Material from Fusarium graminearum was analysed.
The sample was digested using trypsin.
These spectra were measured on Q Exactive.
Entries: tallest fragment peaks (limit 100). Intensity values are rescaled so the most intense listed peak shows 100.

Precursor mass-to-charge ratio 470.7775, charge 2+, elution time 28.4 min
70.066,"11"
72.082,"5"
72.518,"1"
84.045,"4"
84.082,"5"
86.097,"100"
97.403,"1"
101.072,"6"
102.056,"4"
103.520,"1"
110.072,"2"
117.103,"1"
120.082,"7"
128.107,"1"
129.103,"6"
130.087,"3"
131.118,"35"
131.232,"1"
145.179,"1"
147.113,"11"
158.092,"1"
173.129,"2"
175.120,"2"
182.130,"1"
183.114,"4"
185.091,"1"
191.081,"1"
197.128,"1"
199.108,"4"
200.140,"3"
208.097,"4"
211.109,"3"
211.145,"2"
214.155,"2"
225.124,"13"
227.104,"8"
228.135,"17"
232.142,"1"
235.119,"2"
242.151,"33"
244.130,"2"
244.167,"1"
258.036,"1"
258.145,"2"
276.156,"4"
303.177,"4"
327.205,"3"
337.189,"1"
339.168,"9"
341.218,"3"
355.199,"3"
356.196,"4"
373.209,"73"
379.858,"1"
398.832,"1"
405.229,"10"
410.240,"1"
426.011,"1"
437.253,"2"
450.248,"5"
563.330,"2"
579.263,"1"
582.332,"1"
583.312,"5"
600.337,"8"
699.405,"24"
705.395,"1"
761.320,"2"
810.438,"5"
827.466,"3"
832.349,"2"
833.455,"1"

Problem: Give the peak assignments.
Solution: y1 +K = 147.113, y2 +E = 276.156, y3 +P = 373.209, y5 +QV = 600.337, y6 +V = 699.405, y7 +Q = 827.466, b2 +LQ = 242.151, b3 +V = 341.218, y1-H2O = 129.103, y1-NH3 = 130.087, y2-H2O = 258.145, y3-H2O = 355.199, y5-NH3 = 583.312, y7-NH3 = 810.438, y7-H2O++ = 405.229, b2-NH3 = 225.124, a2 = 214.155, internal VP = 197.128, internal PE-CO = 199.108, internal QV-CO = 200.140, internal PE = 227.104, internal QV = 228.135, internal VQV = 327.205, internal QVQ = 356.196, imm P = 70.066, imm V = 72.082, imm E-H2O = 84.045, imm K-NH3 = 84.082, imm L/I = 86.097, imm Q = 101.072, imm E = 102.056

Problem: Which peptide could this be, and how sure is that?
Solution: LQVQVPEK
ID confidence: almost certain